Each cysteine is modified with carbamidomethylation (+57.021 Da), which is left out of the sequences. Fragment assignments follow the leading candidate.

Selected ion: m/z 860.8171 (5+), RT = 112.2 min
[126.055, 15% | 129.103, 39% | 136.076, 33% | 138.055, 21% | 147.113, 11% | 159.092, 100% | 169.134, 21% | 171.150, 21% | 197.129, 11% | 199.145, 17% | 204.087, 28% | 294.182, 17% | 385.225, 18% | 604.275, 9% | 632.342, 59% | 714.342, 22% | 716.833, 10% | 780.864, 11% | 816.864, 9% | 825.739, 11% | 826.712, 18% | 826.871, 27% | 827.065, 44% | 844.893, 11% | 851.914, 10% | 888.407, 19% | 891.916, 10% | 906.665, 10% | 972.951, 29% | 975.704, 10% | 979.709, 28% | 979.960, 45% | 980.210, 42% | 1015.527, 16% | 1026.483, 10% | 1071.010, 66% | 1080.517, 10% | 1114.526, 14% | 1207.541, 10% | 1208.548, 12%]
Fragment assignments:
mz,ion
147.113,y1 +K
632.342,y5
1015.527,y9
1071.010,y19^2
714.342,y19^3
1114.526,y20^2 +S
199.145,b2 +VV
385.225,b3 +W
1080.517,b19^2
129.103,y1-18
171.150,a2
169.134,internal-PV-28
197.129,internal-PV
294.182,internal-PPV
136.076,Imm-Y
159.092,Imm-W
Matches:
1) VVWPPVPETN[+0.9840]GYHNPQQQSPVYDNNAQHSPSAQPPYQK (confidence 0.35)
2) VVWPPVPETNGYHNPQQQSPVYDNNAQHSPSAQPPYQK as its M+1 isotope (confidence 0.05)
3) VVWPPVPETNGYHN[+0.9840]PQQQSPVYDNNAQHSPSAQPPYQK (confidence 0.05)

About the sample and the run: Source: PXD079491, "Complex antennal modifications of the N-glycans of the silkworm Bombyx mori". Origin (species): Bombyx mori. Sample details: extract: HILIC glycopeptide enrichment, trypsin in-solution digest. Protease: trypsin. Data were collected with HCD fragmentation on Q Exactive HF.